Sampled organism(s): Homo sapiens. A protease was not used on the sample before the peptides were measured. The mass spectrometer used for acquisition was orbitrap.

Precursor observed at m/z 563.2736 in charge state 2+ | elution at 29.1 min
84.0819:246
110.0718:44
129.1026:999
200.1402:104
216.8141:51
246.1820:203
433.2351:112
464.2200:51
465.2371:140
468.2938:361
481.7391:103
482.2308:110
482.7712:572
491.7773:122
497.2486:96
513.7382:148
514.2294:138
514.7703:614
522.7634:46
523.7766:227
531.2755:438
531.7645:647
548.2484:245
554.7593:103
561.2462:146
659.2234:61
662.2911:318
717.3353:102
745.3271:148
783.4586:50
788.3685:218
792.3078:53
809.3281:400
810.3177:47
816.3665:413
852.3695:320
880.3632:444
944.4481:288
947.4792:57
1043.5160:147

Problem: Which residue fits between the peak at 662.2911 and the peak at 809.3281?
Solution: Gap of 147.0370 observed, consistent with residue mass 147.0354 for methionine (M) with oxidation.

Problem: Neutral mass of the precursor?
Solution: 1124.533 Da, calculated as (m/z − 1.00728) × 2.

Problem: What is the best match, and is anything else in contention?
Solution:
  REFDNM(ox)AKV (0.99)

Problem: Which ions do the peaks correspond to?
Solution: 880.3632 [b7], 531.2755 [precursor-CH4SO^2], 816.3665 [b7-CH4SO], 809.3281 [b6], 852.3695 [a7], 662.2911 [b5], 84.0819 [imm K-NH3], 548.2484 [b4], 246.1820 [y2], 745.3271 [b6-CH4SO], 554.7593 [precursor-NH3^2], 792.3078 [b6-NH3]